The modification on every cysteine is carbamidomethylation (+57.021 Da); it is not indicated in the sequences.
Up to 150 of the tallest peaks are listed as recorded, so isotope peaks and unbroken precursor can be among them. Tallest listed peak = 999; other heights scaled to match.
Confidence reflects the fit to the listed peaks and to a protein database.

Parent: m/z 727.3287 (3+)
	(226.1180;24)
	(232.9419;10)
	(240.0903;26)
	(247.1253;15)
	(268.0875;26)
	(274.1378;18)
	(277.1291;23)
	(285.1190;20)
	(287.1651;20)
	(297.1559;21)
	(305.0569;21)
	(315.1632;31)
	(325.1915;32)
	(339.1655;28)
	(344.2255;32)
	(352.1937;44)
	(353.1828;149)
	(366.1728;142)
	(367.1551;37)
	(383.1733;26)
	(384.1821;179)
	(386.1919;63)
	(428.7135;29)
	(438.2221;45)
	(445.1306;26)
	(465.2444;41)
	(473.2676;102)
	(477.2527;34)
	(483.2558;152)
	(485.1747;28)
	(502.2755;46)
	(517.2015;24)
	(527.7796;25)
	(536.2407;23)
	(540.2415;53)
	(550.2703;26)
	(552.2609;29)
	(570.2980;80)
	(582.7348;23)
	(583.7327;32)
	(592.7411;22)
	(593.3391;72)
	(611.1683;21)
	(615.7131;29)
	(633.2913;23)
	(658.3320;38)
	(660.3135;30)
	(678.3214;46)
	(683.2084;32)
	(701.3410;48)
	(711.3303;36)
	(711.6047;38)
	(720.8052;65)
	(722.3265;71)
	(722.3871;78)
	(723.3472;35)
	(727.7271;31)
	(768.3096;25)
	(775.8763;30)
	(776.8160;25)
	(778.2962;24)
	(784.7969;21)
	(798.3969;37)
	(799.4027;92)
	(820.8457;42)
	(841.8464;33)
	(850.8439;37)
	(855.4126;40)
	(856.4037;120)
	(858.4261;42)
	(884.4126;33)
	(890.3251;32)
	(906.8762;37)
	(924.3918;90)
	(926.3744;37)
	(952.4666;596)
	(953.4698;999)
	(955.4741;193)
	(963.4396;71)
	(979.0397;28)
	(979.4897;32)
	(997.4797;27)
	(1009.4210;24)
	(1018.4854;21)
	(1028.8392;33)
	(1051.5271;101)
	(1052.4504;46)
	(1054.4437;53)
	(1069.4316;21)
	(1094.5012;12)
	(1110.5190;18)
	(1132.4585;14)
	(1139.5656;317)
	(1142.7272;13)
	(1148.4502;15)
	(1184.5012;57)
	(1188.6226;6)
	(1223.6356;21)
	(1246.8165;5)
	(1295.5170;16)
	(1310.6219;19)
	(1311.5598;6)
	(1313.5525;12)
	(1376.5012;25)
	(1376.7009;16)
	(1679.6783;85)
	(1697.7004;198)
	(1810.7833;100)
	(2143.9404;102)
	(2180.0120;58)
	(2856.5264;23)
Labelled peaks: 1697.7004 is y14+, 353.1828 is b3-NH3+, 1810.7833 is y15+, 924.3918 is y7+, 1679.6783 is y14-H2O+, 722.3871 is b7-H2O+, 593.3391 is b6-H2O+, 720.8052 is y11++, 1052.4504 is y8+, 678.3214 is y5+, 352.1937 is b3-H2O+, 820.8457 is y13++, 979.4897 is b9-H2O+, 583.7327 is y9-NH3++, 660.3135 is y5-H2O+, 997.4797 is b9+, 550.2703 is y4+, 776.8160 is y12-NH3++, 1110.5190 is b10-H2O+, 1311.5598 is y10+
Putative peptide: QQLLGAEEQMQDMQDKCK
Certainty: confident, 99%
Modified residues: only the fixed ones | Chemical formula: C87H146N26O33S3 | Precursor error: -3.0 ppm | Bonds covered: 10 of 17 | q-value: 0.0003 | Protein match: Coiled-coil domain-containing protein 136 (Ccdc136, Q3TVA9) | Residues: 299-316 | Protein's organism: Mus musculus | Neutral mass: 2178.964 Da | Order not fixed by the main ion series: Q1-L3, A6-E7, D12-M13, D15-K18

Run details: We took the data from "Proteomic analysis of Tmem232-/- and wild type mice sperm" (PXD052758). Organism of origin: Mus musculus. The sample: material: sperm from caudal epididymis; time: 8 weeks old; multiplexed genotypes: Tmem232 knockout and wild type. Digested with trypsin. The instrument used was timsTOF Pro. Fragments with a clear isotope pattern were recalculated as singly charged ions.